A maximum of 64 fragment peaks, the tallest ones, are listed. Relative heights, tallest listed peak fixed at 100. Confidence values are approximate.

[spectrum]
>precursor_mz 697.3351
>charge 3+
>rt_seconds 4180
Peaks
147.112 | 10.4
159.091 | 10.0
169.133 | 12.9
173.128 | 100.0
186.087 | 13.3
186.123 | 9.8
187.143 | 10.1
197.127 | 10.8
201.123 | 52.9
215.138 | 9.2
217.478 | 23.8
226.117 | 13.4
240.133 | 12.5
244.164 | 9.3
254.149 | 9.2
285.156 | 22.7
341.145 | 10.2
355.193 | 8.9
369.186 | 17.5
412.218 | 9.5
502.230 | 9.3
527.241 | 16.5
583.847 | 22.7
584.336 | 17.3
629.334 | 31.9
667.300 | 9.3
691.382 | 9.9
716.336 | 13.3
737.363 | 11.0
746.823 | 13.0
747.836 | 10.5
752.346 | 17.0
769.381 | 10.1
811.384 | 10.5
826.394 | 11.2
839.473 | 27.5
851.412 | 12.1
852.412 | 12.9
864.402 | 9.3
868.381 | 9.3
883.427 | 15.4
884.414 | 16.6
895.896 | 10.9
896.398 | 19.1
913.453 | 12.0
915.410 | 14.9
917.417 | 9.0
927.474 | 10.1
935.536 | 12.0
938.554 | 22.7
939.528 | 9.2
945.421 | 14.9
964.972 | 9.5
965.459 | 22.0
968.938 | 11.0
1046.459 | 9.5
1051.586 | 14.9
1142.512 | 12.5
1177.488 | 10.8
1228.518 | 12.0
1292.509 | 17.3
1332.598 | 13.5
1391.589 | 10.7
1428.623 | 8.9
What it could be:
- TVVGQITVDMMYGGMRGM[+15.9949]K (uncertain)
- TVVGQITVDMMYGGM[+15.9949]RGMK (uncertain)
Positional isomers that this scan does not fully resolve.
Neutral mass: 2088.983 Da
Ions assigned under the best match: [(173.128, "a2"), (201.123, "b2"), (285.156, "int(VGQ)"), (896.398, "y16++ iso1"), (1292.509, "y11"), (752.346, "y7"), (945.421, "y17++"), (915.410, "y8"), (746.823, "y13++"), (852.412, "y8-CH4SO iso1"), (851.412, "y8-CH4SO"), (1228.518, "y11-CH4SO"), (895.896, "y16++"), (1177.488, "y10"), (1391.589, "y12"), (147.112, "y1"), (1046.459, "y9")]

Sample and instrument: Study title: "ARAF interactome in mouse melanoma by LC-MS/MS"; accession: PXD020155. The material is from Mus musculus. Recorded for this sample: strain: NRAS-mutated mouse melanoma cells; material: cultured melanoma cells; medium: HAM F-12 with 10% fetal bovine serum; extract: anti-ARAF immunoprecipitation, on-bead tryptic digest. Enzyme used for proteolysis: trypsin. Precursors were fragmented using HCD; instrument: Q Exactive HF-X.